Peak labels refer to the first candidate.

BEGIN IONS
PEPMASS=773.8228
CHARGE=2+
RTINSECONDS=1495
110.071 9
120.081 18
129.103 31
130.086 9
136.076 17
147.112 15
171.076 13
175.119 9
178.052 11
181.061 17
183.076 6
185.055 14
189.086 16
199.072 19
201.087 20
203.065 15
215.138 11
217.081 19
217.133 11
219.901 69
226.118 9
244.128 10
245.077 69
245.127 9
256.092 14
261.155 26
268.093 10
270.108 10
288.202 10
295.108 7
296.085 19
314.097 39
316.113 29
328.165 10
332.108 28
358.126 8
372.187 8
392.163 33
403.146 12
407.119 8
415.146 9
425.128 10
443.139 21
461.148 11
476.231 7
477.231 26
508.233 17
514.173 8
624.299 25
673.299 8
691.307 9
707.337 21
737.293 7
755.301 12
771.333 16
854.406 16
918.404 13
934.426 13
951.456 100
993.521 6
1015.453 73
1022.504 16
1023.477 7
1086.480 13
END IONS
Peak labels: 147.112 (y(1)+) | 261.155 (y(2)+) | 477.231 (y(4)+) | 624.299 (y(5)+) | 771.333 (y(6)+) | 918.404 (y(7)+) | 1015.453 (y(8)+) | 508.233 (y(8)++) | 1086.480 (y(9)+) | 217.081 (b(2)+) | 332.108 (b(3)+) | 461.148 (b(4)+) | 129.103 (y(1)-H2O+) | 130.086 (y(1)-NH3+) | 244.128 (y(2)-NH3+) | 372.187 (y(3)-H2O+) | 707.337 (y(6)-CH4SO+) | 854.406 (y(7)-CH4SO+) | 951.456 (y(8)-CH4SO+) | 476.231 (y(8)-CH4SO++) | 199.072 (b(2)-H2O+) | 314.097 (b(3)-H2O+) | 443.139 (b(4)-H2O+) | 514.173 (b(5)-H2O+) | 189.086 (a(2)+) | 316.113 (DEA internal) | 392.163 (PFM[Oxidation] internal) | 403.146 (SDEA internal) | 755.301 (PFM[Oxidation]FSE internal) | 120.081 (Imm-F)
Candidate sequences: {"ESDEAPFM[Oxidation]FSENK": "99%"}
Modifications: oxidation on M8; Molecular formula: C66H95N15O26S; Theoretical neutral mass: 1545.6293 Da; Mass error: +1.1 ppm; Share of listed intensity explained: 58%; Bond coverage: 10 of 12; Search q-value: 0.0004

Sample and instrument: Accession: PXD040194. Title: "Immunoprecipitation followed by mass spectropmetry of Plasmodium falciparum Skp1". The biological material was derived from Plasmodium falciparum 3D7. The protease used was trypsin. Instrument used: Q Exactive HF. Fragmentation used: HCD.